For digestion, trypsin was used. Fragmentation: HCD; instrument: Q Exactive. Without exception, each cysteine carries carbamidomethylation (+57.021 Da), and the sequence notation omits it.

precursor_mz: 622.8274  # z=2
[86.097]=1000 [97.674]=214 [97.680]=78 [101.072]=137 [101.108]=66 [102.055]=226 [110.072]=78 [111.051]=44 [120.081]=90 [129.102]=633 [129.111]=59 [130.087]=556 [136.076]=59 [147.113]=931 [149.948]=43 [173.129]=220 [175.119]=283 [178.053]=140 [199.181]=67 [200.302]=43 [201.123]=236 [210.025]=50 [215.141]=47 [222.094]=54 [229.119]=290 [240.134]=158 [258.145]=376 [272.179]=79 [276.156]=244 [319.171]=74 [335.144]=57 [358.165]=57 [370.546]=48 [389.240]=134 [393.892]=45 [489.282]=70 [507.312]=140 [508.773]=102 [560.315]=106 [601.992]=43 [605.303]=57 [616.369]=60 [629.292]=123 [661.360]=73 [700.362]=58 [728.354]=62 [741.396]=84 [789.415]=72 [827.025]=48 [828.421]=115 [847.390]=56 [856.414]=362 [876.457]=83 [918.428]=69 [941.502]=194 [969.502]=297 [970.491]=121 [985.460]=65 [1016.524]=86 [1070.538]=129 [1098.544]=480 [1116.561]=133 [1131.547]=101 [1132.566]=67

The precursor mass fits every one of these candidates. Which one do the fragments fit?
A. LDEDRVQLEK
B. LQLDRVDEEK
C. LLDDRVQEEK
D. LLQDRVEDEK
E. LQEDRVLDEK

Answer A: LDEDRVQLEK. Ion matches (b and y): 14 for A, 5 for B, 5 for C, 5 for D and 6 for E.

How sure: 0.98
Matched peaks:
m/z 147.113: y1 +K
m/z 276.156: y2 +E
m/z 389.240: y3 +L
m/z 616.369: y5 +VQ
m/z 1016.524: y8 +EDR
m/z 508.773: y8^2
m/z 1131.547: y9 +D
m/z 229.119: b2 +LD
m/z 358.165: b3 +E
m/z 629.292: b5 +DR
m/z 728.354: b6 +V
m/z 856.414: b7 +Q
m/z 969.502: b8 +L
m/z 1098.544: b9 +E
m/z 129.102: y1-H2O
m/z 130.087: y1-NH3
m/z 258.145: y2-H2O
m/z 201.123: a2
m/z 700.362: a6
m/z 828.421: a7
m/z 941.502: a8
m/z 86.097: immonium L/I
m/z 101.072: immonium Q
m/z 101.108: immonium K
m/z 102.055: immonium E